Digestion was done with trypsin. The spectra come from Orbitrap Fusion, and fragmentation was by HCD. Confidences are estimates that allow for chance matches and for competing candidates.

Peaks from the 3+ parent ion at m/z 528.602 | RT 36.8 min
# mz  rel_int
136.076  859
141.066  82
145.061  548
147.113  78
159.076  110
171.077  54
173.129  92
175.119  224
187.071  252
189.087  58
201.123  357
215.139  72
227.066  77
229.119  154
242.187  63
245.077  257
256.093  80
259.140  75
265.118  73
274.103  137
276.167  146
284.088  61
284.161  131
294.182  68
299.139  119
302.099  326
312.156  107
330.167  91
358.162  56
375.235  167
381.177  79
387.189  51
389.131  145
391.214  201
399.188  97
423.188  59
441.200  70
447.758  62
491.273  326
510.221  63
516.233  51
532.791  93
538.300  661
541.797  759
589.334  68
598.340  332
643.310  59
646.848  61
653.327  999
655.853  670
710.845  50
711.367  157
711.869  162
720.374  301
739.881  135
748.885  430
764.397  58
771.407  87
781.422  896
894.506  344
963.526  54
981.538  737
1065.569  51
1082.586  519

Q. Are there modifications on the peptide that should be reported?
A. None.

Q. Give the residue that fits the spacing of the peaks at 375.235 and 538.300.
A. Observed difference: 163.065. Matching residue: tyrosine (Y). Residue mass: 163.063.

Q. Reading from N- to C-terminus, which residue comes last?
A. Arginine [R].

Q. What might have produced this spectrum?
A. {"SGEDLTSLKDYVTR": 0.99}

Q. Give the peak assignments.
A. y1 175.119, y2 276.167, y3 375.235, y4 538.300, y5 653.327, y6 781.422, y6^2+ 391.214, y7 894.506, y7^2+ 447.758, y8 981.538, y8^2+ 491.273, y9 1082.586, y9^2+ 541.797, y10^2+ 598.340, y11^2+ 655.853, y12^2+ 720.374, y13^2+ 748.885, b2 145.061, b3 274.103, b4 389.131, y2-NH3 259.140, y6-NH3 764.397, y8-H2O 963.526, y9-NH3 1065.569, y9-H2O^2+ 532.791, y10-H2O^2+ 589.334, y11-H2O^2+ 646.848, y12-H2O^2+ 711.367, y13-H2O^2+ 739.881, b3-H2O 256.093, internal GE-CO 159.076, internal TS-H2O 171.077, internal SL-CO 173.129, internal GE 187.071, internal TS 189.087, internal SL 201.123, internal LT 215.139, internal ED-H2O 227.066, internal DL 229.119, internal LK 242.187, internal ED 245.077, internal GED-H2O 284.088, internal GED 302.099, internal DLT-H2O 312.156, internal DLT 330.167, internal EDL 358.162, Y immonium 136.076, y12-H2O^2+ isotope 711.869

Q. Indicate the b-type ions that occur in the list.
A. b2, b3 and b4.

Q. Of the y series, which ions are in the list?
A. y1, y2, y3, y4, y5, y6, y7, y8, y9, y10, y11, y12 and y13.

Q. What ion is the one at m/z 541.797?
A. mz=541.797; ion=y9^2+; description=the last 9 residues (TSLKDYVTR), charge 2+